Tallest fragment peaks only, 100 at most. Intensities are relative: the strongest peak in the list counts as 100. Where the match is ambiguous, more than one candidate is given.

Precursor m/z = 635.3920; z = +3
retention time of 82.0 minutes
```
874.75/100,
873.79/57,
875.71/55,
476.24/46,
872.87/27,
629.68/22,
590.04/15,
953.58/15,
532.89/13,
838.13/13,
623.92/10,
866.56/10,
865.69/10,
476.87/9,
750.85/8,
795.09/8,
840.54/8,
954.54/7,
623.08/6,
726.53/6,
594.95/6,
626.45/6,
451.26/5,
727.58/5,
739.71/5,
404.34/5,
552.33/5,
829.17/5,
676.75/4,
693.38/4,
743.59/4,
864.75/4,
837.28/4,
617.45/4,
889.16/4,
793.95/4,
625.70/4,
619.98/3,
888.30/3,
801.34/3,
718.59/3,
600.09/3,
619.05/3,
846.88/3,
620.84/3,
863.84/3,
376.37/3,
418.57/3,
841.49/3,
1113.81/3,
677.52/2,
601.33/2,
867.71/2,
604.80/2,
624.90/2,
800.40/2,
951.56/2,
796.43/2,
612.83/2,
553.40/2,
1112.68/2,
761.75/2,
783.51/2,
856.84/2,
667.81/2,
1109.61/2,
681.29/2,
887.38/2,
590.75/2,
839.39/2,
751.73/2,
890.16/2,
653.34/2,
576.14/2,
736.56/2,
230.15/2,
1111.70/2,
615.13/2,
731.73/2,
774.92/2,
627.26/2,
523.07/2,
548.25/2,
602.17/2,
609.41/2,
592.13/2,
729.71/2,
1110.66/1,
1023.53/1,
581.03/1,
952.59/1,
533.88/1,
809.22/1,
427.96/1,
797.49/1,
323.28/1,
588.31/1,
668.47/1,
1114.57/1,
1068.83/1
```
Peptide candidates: {"(+304.21)-VK(+304.21)DINSSTK(+304.21)": 0.99}
Explained intensity: 26% | Cleavages seen: 6 of 8 | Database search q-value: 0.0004 | Species: Homo sapiens | Residues whose order the peaks leave open: K2-D3
Marked peaks:
m/z 376.37: a1
m/z 404.34: b1
m/z 451.26: y1
m/z 476.24: b3(2+)
m/z 532.89: b4(2+)
m/z 552.33: y2
m/z 553.40: y2 iso1
m/z 590.04: b5(2+)
m/z 629.68: precursor-H2O(3+)
m/z 726.53: y4
m/z 750.85: y8(2+)
m/z 840.54: y5
m/z 841.49: y5 iso1
m/z 951.56: b3
m/z 952.59: b3 iso1
m/z 953.58: y6
m/z 954.54: y6 iso1

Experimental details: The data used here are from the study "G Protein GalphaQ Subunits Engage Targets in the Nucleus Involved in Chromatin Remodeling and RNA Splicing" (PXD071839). The sample is from Homo sapiens. Recorded for this sample: strain: HEK293A; material: cells; extract: streptavidin pulldown of biotinylated proteins; multiplexed conditions: Galphaq(Q209L)-TurboID, Galphaq(wild type)-TurboID, TurboID-CaaX control. The peptides result from digestion with trypsin. Spectra from Orbitrap Fusion, fragmentation method CID. Fragment tolerance: 0.5 m/z.